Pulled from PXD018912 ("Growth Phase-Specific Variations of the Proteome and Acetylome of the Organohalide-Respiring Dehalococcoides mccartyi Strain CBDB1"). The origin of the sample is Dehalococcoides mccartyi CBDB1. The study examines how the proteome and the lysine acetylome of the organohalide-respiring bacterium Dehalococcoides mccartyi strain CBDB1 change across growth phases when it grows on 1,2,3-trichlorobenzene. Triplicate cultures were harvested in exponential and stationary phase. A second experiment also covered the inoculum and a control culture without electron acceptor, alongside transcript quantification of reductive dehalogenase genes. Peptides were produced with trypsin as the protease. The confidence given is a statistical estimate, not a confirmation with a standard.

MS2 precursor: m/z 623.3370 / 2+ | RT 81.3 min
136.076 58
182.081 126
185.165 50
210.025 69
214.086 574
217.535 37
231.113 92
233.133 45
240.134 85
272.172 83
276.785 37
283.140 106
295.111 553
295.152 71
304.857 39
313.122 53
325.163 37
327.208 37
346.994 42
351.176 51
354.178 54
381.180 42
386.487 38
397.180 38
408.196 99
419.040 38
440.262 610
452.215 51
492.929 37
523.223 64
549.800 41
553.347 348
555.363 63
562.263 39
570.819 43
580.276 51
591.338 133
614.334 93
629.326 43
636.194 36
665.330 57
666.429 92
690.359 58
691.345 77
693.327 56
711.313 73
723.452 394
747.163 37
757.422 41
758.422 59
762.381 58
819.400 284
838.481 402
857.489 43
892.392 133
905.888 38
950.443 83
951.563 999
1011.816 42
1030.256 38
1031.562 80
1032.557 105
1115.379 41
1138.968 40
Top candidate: FM(ox)LDGILPAPR
Match confidence: 99%
Mods: oxidation on M2 | Elemental formula: C57H92N14O15S | Error: +0.6 ppm | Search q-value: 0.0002 | From protein: Chaperone protein DnaK (dnaK, Q3ZYV1) | Organism: Dehalococcoides mccartyi | Neutral mass: 1244.659 Da | Order not fixed by the main ion series: P8-A9, P10-R11
Fragment assignments:
231.113	b(2)-64
272.172	y(2)
295.111	b(2)
408.196	b(3)
440.262	y(4)
523.223	b(4)
549.800	y(10)^2
553.347	y(5)
591.338	precursor-64^2
614.334	precursor-18^2
629.326	b(6)-64
665.330	a(6)
666.429	y(6)
693.327	b(6)
723.452	y(7)
838.481	y(8)
951.563	y(9)